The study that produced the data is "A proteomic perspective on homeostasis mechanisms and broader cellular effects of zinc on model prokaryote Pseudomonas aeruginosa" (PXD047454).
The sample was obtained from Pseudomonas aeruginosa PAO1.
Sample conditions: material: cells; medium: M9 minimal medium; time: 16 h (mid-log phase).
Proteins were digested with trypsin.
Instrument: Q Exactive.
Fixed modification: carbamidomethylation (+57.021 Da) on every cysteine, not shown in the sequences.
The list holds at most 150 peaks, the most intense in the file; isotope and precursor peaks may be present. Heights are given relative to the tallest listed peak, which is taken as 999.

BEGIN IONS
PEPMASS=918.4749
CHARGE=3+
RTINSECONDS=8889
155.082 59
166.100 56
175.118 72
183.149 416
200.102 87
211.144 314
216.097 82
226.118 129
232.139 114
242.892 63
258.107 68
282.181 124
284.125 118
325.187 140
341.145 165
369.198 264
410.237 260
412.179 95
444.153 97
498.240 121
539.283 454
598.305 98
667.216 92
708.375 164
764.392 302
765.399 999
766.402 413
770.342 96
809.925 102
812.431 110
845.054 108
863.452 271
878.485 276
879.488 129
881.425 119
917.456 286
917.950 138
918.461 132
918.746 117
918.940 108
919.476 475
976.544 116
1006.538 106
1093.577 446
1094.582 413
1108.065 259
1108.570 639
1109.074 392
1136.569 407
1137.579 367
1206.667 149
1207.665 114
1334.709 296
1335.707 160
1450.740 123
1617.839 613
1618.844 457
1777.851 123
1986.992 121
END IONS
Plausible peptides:
1. PLAQEPGAVLCPADGAISQLGPIEHGR | 0.99
PTMs: only the fixed ones
Elemental formula: C119H193N35O38S
Theoretical neutral mass: 2752.3966 Da
Precursor mass error: +2.3 ppm
Share of listed intensity explained: 82%
Protein: Phosphatidylserine decarboxylase proenzyme (psd, Q9HUK8)
Protein positions: 79-105
Fragment matches: {"155.082": "int(PG)", "175.118": "y1", "183.149": "a2", "200.102": "int(AQ)", "211.144": "b2", "216.097": "int(SQ)", "226.118": "int(PGA)", "232.139": "y2", "258.107": "int(QE)", "282.181": "b3", "284.125": "int(EPG)", "325.187": "int(PGAV)", "341.145": "int(PADG)", "369.198": "y3", "410.237": "b4", "412.179": "int(QEPG)", "444.153": "int(CPAD)", "498.240": "y4", "539.283": "b5", "708.375": "y6", "764.392": "b8", "765.399": "y7", "766.402": "y7 M+1", "863.452": "b9", "878.485": "y8", "879.488": "y8 M+1", "976.544": "b10", "1006.538": "y9", "1093.577": "y10", "1094.582": "y10 M+1", "1108.065": "y22++", "1108.570": "y22++ M+1", "1109.074": "y22++ M+2", "1136.569": "b11", "1137.579": "b11 M+1", "1206.667": "y11", "1207.665": "y11 M+1", "1334.709": "y13", "1335.707": "y13 M+1", "1617.839": "y16", "1618.844": "y16 M+1", "1777.851": "y17"}